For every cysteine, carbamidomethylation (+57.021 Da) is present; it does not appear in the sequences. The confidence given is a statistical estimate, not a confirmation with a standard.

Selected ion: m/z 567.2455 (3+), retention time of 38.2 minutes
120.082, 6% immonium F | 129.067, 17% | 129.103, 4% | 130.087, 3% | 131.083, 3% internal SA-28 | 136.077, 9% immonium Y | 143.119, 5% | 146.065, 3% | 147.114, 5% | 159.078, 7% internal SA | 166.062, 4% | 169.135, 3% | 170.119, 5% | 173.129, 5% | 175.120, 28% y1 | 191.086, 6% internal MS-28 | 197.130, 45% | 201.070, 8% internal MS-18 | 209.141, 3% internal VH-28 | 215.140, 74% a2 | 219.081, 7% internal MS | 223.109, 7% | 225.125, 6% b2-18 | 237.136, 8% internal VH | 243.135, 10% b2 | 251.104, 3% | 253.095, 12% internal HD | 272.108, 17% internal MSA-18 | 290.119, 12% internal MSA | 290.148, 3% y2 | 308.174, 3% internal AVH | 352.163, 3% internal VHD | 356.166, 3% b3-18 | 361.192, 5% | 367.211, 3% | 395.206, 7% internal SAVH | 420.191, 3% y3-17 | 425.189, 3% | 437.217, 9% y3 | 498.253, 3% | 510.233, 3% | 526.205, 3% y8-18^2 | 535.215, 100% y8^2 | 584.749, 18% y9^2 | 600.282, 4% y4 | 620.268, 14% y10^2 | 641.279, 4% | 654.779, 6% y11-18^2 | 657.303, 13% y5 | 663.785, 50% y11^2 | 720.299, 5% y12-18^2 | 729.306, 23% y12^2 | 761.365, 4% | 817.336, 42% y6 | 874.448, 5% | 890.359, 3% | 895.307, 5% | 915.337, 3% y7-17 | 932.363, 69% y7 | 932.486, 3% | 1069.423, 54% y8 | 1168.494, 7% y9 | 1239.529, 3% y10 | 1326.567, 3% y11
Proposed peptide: EIMSAVHDCGYFDR
Assignment confidence: 99%
PTMs: only the fixed ones; Mass error: +1.0 ppm; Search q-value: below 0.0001; Source protein: Caprin homolog (LOC113508429, A0A7E5X247); Organism: Trichoplusia ni; Precursor neutral mass: 1698.715 Da; Residues whose order the peaks leave open: E1-I2

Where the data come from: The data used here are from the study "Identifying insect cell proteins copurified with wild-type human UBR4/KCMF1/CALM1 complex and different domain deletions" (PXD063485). Species of origin: Trichoplusia ni. Conditions of this sample: strain: High Five cells; material: purified recombinant human UBR4/KCMF1/CALM1 complex with copurified insect proteins; extract: HisTrap affinity and size-exclusion purification. Digestion was done with trypsin. For these measurements the instrument was Orbitrap Exploris 480 and fragmentation was done by HCD.